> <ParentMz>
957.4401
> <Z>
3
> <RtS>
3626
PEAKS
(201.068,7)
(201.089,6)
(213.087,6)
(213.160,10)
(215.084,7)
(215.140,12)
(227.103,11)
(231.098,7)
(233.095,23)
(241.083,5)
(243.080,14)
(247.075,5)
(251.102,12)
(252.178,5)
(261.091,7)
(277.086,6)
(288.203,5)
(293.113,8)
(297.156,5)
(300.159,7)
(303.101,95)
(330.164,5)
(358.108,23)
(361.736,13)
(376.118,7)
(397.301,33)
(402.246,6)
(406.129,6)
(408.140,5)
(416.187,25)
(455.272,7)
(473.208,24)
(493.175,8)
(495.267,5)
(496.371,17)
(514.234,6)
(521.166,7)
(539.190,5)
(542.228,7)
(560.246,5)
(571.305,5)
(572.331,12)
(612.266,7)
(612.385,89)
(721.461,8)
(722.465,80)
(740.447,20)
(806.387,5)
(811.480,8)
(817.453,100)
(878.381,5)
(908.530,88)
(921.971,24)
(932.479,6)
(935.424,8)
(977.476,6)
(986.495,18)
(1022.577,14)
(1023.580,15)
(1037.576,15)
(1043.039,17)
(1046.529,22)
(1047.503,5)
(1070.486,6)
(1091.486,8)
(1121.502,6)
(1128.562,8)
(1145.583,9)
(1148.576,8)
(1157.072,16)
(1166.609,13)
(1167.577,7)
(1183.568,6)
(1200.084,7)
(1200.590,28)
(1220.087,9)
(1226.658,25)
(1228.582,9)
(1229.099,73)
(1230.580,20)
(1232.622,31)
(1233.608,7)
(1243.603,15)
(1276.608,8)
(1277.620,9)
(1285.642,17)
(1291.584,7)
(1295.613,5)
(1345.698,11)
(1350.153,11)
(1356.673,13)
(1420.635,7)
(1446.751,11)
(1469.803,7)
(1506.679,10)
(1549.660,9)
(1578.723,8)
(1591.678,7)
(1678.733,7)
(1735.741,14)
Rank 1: EMDYETEVEM[Oxidation]EK[GG]GFNPAQPLNIR
P(correct): 99%
Molecular formula: C122H188N32O44S2 | Explained intensity: 24% | Cleavages seen: 10 of 22 | Protein: Nuclear pore complex protein Nup160 (NUP160, Q12769)
Peaks accounted for: 612.385 y5 | 908.530 y8 | 1226.658 y11 | 233.095 a2 | 358.108 b3-H2O | 740.447 y6 | 1023.580 y9 isotope | 1022.577 y9 | 243.080 b2-H2O | 811.480 y7 | 261.091 b2 | 376.118 b3 | 521.166 b4-H2O | 406.129 int EM[Oxidation]E | 402.246 y3 | 297.156 int PAQ | 330.164 int TEV | 288.203 y2 | 408.140 int DYE

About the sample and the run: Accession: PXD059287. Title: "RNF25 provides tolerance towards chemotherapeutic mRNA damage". The sample analysed here came from Homo sapiens. Conditions of this sample: strain: HAP1; material: cells; dose: 5 µM; time: 4 hours; extract: diGly (ubiquitin remnant) peptide enrichment. The digesting enzyme was trypsin. Which instrument and fragmentation? Q Exactive Plus and HCD.